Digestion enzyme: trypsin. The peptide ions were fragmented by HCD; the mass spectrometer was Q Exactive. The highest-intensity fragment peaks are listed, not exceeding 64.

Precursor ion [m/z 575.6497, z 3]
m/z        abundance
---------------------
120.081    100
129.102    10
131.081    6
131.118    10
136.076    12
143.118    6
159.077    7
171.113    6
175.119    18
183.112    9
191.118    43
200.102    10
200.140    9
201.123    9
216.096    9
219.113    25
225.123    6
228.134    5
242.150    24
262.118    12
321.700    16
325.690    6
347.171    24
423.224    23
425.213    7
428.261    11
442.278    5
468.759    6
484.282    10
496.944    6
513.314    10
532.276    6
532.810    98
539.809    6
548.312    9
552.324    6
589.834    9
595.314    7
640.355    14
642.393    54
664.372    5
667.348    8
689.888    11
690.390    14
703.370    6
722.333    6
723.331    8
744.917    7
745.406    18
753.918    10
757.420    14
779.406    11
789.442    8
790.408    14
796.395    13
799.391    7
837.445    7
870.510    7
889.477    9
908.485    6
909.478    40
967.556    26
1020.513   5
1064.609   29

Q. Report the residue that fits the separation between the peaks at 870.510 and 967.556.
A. The interval measures 97.046 and matches proline (P), residue mass 97.053.

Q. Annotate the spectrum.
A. 120.081 F immonium, 129.102 y1-H2O, 183.112 int(VT-H2O), 191.118 a2, 200.102 int(AQ), 200.140 int(QV-CO), 201.123 int(VT), 216.096 int(TN), 219.113 b2, 228.134 int(QV), 321.700 y5++, 347.171 b3, 423.224 int(PPID), 484.282 y8++, 532.810 y9++, 589.834 y10++, 640.355 y11++, 642.393 y5, 689.888 y12++, 690.390 y12++ iso1, 744.917 y13-H2O++, 745.406 y13-NH3++, 753.918 y13++, 757.420 y6, 789.442 y14++, 870.510 y7, 967.556 y8, 1064.609 y9

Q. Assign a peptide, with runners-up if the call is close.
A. FAQVTNPPIDPLREK
Confidence: 99%
Other possibilities: none

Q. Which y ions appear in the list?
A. y5, y6, y7, y8, y9, y10, y11, y12, y13 and y14.